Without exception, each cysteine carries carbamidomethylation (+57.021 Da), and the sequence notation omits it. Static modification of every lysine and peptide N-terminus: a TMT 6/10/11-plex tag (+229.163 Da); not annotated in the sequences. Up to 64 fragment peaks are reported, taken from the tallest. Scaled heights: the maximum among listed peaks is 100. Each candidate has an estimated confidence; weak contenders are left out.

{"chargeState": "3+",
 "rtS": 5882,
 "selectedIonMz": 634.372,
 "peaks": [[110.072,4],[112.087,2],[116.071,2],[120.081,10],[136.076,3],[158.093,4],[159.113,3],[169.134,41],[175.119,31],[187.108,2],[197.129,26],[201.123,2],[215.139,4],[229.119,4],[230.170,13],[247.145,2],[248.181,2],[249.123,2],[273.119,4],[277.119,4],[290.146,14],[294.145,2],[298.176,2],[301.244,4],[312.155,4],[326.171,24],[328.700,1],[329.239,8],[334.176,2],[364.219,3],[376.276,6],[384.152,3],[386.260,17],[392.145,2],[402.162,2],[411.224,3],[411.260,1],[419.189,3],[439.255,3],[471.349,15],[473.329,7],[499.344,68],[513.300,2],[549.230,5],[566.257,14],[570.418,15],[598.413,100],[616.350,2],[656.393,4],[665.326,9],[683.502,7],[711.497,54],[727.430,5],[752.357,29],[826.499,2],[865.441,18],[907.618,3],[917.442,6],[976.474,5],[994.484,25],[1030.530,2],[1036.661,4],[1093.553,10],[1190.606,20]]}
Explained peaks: 175.119 y1+, 290.146 y2+, 419.189 y3+, 566.257 y4+, 665.326 y5+, 752.357 y6+, 865.441 y7+, 994.484 y8+, 1093.553 y9+, 1190.606 y10+, 329.239 b1+, 386.260 b2+, 499.344 b3+, 598.413 b4+, 711.497 b5+, 907.618 b7+, 1036.661 b8+, 158.093 y1-NH3+, 273.119 y2-NH3+, 402.162 y3-NH3+, 549.230 y4-NH3+, 976.474 y8-H2O+, 301.244 a1+, 471.349 a3+, 570.418 a4+, 683.502 a5+, 159.113 internal SV-CO, 169.134 internal PV-CO, 187.108 internal SV, 197.129 internal PV, 201.123 internal IS, 229.119 internal VE, 247.145 internal VF, 249.123 internal FE-CO, 277.119 internal FE, 326.171 internal PVE, 334.176 internal SVF, 392.145 internal FED, 439.255 internal IPVE, 112.087 immonium R-NH3, 120.081 immonium F, 230.170 whole tag
Match: VGLVIPVEISVFEDR - near certain, 99%
Formula: C85[13C]4H146N19[15N]O25; Monoisotopic mass: 1900.0873 Da; Share of listed intensity explained: 90%; Bonds covered: 14 of 14; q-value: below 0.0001; Precursor neutral mass: 1900.094 Da; Order not shown by the fragments: none

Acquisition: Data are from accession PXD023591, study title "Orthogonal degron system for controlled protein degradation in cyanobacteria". Organism(s): Synechococcus elongatus PCC 7942 = FACHB-805. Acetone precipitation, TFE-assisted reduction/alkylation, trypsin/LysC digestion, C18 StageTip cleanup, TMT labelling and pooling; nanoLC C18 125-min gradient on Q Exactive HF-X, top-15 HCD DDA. Experimental condition: strain: PCC 7942; method: TMT labelling, nanoLC-MS/MS Q Exactive HF-X, HCD DDA; mixed conditions: uninduced, 2 h induced, 4 h induced degron system (3 replicates each). Digestion: trypsin.